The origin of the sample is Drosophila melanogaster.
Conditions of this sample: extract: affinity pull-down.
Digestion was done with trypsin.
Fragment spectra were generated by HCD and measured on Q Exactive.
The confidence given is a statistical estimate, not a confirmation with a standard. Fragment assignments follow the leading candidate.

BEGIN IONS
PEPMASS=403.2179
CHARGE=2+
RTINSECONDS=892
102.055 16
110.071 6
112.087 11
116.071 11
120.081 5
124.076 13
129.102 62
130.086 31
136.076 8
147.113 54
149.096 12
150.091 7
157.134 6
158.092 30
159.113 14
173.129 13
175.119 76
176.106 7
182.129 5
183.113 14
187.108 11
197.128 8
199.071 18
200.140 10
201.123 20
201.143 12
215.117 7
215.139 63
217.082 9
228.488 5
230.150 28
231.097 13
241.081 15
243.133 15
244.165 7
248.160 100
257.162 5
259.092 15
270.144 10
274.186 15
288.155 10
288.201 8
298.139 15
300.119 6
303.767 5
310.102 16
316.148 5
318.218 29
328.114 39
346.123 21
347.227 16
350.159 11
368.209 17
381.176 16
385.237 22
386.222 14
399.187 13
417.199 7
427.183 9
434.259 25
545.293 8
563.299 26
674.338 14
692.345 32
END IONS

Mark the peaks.
147.11 = y1; 248.16 = y2; 347.23 = y3; 434.26 = y4; 563.30 = y5; 692.35 = y6; 243.13 = b2; 129.10 = y1-H2O; 130.09 = y1-NH3; 230.15 = y2-H2O; 545.29 = y5-H2O; 674.34 = y6-H2O; 215.14 = a2; 270.14 = int. SVT-H2O; 288.16 = int. SVT; 298.14 = int. ESV-H2O; 316.15 = int. ESV; 328.11 = int. EES-H2O; 346.12 = int. EES; 417.20 = int. ESVT; 102.06 = imm E

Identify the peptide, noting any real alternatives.
IEESVTK - 99%

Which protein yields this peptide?
Acetyl-CoA carboxylase, isoform A (Acc, A1Z784), residues 1619 to 1625.

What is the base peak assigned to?
m/z 248.160 is y2: the last 2 residues (TK), charge 1+.

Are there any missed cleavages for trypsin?
None.